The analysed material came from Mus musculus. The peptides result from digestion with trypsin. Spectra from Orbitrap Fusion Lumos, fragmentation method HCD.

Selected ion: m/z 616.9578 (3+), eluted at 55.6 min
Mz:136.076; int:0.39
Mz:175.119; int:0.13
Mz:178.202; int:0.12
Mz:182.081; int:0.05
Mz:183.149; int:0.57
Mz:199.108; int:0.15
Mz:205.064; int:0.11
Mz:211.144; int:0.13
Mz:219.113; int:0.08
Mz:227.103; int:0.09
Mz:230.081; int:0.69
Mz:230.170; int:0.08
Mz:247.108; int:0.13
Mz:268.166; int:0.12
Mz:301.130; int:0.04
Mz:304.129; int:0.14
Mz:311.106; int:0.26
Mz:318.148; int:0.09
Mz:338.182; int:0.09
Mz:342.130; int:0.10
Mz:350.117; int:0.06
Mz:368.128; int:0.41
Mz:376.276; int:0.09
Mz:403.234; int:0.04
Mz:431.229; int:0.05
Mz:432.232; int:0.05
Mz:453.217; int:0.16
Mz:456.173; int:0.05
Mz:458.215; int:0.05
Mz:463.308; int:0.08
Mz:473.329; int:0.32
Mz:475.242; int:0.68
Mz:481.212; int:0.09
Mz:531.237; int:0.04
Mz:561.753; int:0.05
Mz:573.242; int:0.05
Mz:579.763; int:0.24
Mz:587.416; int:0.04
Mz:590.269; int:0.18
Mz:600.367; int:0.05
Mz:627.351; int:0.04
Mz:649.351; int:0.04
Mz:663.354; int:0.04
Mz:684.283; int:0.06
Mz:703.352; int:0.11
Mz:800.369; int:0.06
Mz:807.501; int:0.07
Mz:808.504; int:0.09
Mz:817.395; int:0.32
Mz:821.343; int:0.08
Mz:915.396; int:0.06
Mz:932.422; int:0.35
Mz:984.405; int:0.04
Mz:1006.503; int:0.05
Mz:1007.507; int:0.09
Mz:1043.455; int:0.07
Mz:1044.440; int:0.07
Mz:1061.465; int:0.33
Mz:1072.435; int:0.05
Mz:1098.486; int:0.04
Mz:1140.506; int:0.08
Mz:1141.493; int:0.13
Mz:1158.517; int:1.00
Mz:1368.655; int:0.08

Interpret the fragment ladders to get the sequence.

Precursor record: m/z 616.9578 | charge 3+ | neutral mass 1847.852 Da.

In the y series, reading runs from the C-terminus and begins at water plus a proton (19.018):
y1 175.119: +156.101 = R
y2 338.182: +163.063 = Y
y3 475.242: +137.060 = H
y4 590.269: +115.027 = D
y5 703.352: +113.083 = L/I
y6 817.395: +114.043 = N
y7 932.422: +115.027 = D
y8 1061.465: +129.043 = E
y9 1158.517: +97.052 = P
y11 1368.655: +210.138 = a mass that would fit L/I + P
Delta mass, final y ion to intact peptide (MH+): 480.20 = an unresolved gap

b series read N-terminus first; origin at a proton (1.007):
b2 311.106: +310.099 = a mass that would fit M(+15.99) + Y
b3 368.128: +57.022 = G
b4 481.212: +113.084 = L/I

Sequence with mass gaps: {310.099}GL{210.138}PEDNLDHYR. L = Leu or Ile.

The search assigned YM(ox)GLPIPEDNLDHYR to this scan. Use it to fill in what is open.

310.099: YM(ox), 310.099 by calculation
210.138: PI, 210.137 by calculation
Total: 1847.851 Da calculated, 1847.852 Da from the precursor.

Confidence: firm, 99%
Assignments: 136.08 (immonium Y), 175.12 (y1), 183.15 (internal LP-CO), 199.11 (internal PE-CO), 205.06 (internal M(ox)G), 211.14 (internal LP), 227.10 (internal PE), 247.11 (b2-CH4SO), 268.17 (internal GLP), 301.13 (internal HY), 304.13 (b3-CH4SO), 311.11 (b2), 318.15 (internal M(ox)GL), 338.18 (y2), 342.13 (internal PED), 350.12 (b3-H2O), 368.13 (b3), 453.22 (a4), 456.17 (internal PEDN), 458.22 (y3-NH3), 475.24 (y3), 481.21 (b4), 531.24 (y8²⁺), 573.24 (y4-NH3), 579.76 (y9²⁺), 590.27 (y4), 627.35 (b6-CH4SO), 684.28 (internal PEDNLD), 703.35 (y5), 800.37 (y6-NH3), 817.40 (y6), 915.40 (y7-NH3), 932.42 (y7), 1043.46 (y8-H2O), 1044.44 (y8-NH3), 1061.47 (y8), 1140.51 (y9-H2O), 1141.49 (y9-NH3), 1158.52 (y9), 1368.66 (y11)